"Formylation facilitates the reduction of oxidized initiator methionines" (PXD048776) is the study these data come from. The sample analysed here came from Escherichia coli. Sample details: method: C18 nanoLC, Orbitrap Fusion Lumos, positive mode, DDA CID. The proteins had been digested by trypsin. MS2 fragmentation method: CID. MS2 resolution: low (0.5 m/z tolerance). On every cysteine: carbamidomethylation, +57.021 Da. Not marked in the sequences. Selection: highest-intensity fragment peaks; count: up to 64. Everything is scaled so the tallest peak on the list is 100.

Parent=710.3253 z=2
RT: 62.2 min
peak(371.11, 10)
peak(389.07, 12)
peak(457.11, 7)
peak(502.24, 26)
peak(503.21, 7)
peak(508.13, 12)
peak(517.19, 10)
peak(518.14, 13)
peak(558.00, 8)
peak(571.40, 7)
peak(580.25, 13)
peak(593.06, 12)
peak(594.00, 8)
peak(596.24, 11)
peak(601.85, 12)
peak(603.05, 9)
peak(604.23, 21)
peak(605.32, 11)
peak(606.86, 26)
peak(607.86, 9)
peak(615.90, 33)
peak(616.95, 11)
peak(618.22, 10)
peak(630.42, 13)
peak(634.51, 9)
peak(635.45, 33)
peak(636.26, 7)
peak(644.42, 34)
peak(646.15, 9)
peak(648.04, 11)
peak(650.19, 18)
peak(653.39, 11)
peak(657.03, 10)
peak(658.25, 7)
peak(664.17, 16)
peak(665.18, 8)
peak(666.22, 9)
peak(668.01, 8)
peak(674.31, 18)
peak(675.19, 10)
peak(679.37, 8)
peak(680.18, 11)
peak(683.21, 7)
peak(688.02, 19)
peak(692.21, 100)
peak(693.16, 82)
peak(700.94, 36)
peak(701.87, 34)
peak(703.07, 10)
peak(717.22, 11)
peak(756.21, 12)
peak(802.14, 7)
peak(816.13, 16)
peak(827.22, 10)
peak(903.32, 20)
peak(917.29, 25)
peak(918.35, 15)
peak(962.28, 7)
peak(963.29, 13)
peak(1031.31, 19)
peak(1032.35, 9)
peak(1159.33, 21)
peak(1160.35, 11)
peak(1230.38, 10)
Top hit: TPHAWYFQQAGN (confidence 99%)
Mods: none
Elemental formula: C66H86N18O18
Calculated mass: 1418.6367 Da
Error: -0.5 ppm
Share of listed intensity explained: 27%
Bonds covered: 7 of 11
Precursor neutral mass: 1418.636 Da
Peptide ends: one end was not made by the enzyme
Peak annotations:
mz,ion
517.19,y5
664.17,y6
827.22,y7
593.06,b5
756.21,b6
903.32,b7
1031.31,b8
1159.33,b9
1230.38,b10
615.90,b10++
644.42,b11++
371.11,y4-H2O
389.07,y4 or b4-H2O
700.94,precursor-H2O++
665.18,y6 13C
1032.35,b8 13C
1160.35,b9 13C